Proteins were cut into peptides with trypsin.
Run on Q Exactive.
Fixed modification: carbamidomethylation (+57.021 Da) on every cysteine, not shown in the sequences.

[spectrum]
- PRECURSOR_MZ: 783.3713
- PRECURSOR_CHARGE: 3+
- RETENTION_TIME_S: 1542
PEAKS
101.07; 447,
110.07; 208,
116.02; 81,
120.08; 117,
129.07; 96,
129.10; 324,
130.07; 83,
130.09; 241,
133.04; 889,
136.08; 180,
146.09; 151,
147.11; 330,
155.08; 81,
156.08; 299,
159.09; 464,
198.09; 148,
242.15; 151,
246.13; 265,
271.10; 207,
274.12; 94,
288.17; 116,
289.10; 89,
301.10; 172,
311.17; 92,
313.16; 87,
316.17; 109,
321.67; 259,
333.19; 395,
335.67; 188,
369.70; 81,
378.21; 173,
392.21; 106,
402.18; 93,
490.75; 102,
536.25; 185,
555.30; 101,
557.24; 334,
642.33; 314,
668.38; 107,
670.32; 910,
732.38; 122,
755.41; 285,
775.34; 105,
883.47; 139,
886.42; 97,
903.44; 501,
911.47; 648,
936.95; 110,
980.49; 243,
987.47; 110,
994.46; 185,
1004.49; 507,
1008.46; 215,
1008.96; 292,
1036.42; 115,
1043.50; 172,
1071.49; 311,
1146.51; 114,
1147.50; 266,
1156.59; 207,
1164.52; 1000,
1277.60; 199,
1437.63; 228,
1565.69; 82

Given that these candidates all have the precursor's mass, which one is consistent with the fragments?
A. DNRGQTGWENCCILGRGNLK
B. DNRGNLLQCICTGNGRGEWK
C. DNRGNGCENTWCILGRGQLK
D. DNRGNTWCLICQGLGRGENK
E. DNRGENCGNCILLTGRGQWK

B

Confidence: 99%
Identified fragments: 1164.52: y10 | 670.32: b6 | 133.04: imm(C(cam)) | 911.47: b8 | 1004.49: y9 | 903.44: y8 | 159.09: imm(W) | 101.07: imm(Q) | 333.19: y2 | 557.24: b5 | 147.11: y1 | 129.10: y1-H2O | 642.33: a6 | 1071.49: b9 | 1008.96: b18^2 isotope | 1147.50: y10-NH3 | 246.13: int. CI-CO | 130.09: y1-NH3 | 1437.63: y12 | 1008.46: b18^2 | 1277.60: y11 | 335.67: b6^2 | 536.25: b9^2 | 1043.50: a9 | 242.15: int. LQ | 883.47: a8 | 732.38: y6 | 1146.51: y10-H2O | 987.47: y9-NH3 | 316.17: y2-NH3 | 392.21: b7^2 | 886.42: y8-NH3 | 274.12: int. CI | 402.18: int. LQC | 289.10: int. QC | 1565.69: y13